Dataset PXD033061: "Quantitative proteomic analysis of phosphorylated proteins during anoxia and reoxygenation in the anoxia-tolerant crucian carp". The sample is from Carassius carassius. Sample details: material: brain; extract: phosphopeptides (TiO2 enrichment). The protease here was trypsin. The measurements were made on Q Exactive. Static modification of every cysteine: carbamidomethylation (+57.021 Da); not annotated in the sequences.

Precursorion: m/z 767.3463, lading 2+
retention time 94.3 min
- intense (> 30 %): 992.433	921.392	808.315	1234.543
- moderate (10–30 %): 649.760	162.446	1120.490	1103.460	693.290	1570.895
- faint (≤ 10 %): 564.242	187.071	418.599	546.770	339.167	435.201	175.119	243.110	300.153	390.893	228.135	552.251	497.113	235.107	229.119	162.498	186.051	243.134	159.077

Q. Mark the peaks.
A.
  159.077 a2
  175.119 y1
  187.071 b2
  228.135 internal-LN
  229.119 internal-LD
  243.110 internal-NQ
  300.153 b3
  435.201 y3
  564.242 y4
  693.290 y5
  808.315 y6
  921.392 y7
  992.433 y8
  1103.460 y9-17
  1120.490 y9
  1234.543 y10

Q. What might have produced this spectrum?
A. DALNQALDEEMER (near certain, 99%)

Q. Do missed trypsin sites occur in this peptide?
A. The peptide contains none.